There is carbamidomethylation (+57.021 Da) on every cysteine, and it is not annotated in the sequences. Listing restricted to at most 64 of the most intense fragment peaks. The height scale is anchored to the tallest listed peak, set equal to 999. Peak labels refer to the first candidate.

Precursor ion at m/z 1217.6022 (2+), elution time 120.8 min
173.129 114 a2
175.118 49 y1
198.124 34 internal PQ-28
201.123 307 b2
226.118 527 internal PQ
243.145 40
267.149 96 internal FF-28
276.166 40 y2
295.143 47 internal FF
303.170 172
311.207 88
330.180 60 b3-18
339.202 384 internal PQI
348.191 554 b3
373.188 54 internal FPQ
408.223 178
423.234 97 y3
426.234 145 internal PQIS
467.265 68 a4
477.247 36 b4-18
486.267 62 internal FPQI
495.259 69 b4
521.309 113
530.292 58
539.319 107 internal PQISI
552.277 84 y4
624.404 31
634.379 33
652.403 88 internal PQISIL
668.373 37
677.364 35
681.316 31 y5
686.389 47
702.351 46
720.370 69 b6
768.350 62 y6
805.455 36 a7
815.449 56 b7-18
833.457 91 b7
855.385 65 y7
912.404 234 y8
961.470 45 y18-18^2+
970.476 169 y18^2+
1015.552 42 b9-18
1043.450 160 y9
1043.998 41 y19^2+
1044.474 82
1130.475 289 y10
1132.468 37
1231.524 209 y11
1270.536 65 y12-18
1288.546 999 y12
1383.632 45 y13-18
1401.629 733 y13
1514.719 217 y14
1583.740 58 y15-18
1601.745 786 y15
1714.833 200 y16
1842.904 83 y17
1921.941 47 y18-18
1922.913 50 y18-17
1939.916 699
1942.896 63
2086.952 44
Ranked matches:
- SLFFPQISILGTSMGSSEEFTR, firm
Modifications: none
Mass error: +0.5 ppm
Explained intensity: 81%
Bonds covered: 20 of 21
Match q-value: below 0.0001
Protein match: Oxidoreductase (BATR1942_07305, A0ABN3Z8R7)
Location: 264-285
Species: Bacillus atrophaeus

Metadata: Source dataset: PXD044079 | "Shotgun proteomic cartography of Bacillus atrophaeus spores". Source species: Bacillus atrophaeus ATCC 9372. Sample conditions: strain: ATCC 9372; material: spores; extract: SDS-PAGE single band, trypsin digest. The digesting enzyme was trypsin. The mass spectrometer was Q Exactive HF.